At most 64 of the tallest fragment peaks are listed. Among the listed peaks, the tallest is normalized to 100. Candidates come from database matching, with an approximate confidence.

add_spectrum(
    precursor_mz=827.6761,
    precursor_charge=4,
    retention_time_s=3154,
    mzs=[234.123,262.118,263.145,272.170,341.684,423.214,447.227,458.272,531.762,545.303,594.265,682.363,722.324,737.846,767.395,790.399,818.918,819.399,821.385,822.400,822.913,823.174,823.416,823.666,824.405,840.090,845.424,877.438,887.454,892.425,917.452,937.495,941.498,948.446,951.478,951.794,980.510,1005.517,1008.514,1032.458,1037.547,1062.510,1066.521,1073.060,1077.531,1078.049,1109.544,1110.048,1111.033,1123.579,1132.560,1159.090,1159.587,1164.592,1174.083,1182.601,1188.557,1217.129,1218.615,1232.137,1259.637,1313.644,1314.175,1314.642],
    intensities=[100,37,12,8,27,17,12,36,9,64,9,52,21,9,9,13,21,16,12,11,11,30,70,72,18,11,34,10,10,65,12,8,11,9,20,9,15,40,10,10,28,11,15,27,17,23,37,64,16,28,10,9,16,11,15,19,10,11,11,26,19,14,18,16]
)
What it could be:
1. KLNTTTMSNATANSSIRPIFGGTVYHSPVSR [strong]
Elemental formula: C142H231N43O46S
Theoretical neutral mass: 3306.6779 Da
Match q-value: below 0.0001
Species: Homo sapiens
Observed mass: 3306.675 Da
Stretches of unproven order: K1-T5, T6-M7, S14-F20, G21-T23, P28-R31
Fragment matches:
823.666: p-NH3⁴⁺ iso1
823.416: p-NH3⁴⁺
545.303: y_5
682.363: y_6
458.272: y_4
845.424: y_7
823.174: p-H2O⁴⁺
1123.579: y_21²⁺
1037.547: y_19²⁺
341.684: y_6²⁺
1073.060: y_20²⁺
1232.137: b_24²⁺
1259.637: y_24²⁺
1182.601: b_23²⁺
423.214: y_7²⁺
1159.587: y_11
1174.083: b_23-NH3²⁺
980.510: y_18²⁺
1066.521: b_20-NH3²⁺
1313.644: b_25²⁺
790.399: b_7
917.452: y_26³⁺
1062.510: b_10
840.090: y_24³⁺
887.454: b_17-H2O²⁺
877.438: b_8
1159.090: y_22²⁺
531.762: b_10²⁺
Probably mixed in: NFSDNQLQEGKNVIGLQM[Oxidation]GTNR [z=3] - b_2 262.118, y_4 447.227, y_5 594.265, y_6 722.324, y_8 892.425, y_11 1218.615

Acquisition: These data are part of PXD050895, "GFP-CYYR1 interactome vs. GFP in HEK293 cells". Sample source (organism): Homo sapiens. Peptides were produced with trypsin as the protease. Acquired on Q Exactive HF-X with HCD.